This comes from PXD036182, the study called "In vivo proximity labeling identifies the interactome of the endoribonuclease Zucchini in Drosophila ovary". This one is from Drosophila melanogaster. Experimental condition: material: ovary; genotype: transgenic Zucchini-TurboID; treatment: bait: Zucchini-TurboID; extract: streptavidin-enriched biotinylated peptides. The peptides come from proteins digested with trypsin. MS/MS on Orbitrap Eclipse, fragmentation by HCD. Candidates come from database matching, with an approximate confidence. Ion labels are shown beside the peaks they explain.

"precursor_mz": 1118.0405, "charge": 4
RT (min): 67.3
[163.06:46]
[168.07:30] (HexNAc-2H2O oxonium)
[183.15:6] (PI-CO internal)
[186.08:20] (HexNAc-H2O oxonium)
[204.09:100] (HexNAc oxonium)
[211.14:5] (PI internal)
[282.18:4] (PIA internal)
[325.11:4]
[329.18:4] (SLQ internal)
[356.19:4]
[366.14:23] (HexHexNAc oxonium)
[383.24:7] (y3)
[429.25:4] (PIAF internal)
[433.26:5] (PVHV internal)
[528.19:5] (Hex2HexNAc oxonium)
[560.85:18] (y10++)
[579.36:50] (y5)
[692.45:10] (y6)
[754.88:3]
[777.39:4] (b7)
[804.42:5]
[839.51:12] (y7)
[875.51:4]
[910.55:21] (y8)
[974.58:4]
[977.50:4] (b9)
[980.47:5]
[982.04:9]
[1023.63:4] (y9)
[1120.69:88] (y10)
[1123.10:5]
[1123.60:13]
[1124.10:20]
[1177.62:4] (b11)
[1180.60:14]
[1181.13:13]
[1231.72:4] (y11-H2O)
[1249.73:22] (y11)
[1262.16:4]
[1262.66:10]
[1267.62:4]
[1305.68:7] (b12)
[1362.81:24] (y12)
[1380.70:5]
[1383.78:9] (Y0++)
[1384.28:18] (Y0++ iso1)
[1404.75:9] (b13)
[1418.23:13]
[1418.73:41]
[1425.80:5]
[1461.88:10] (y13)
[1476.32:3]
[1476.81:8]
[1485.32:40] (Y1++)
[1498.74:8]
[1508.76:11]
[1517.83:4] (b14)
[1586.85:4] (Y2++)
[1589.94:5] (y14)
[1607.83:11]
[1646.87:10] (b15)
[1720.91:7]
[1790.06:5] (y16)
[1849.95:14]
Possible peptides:
#1 KNYSGNISISLQVLEPIAFIPVHVK plus an N-glycan of composition HexNAc2Hex8 (+1702.581 Da), site not determined | 90%
Precursor neutral mass: 4468.133 Da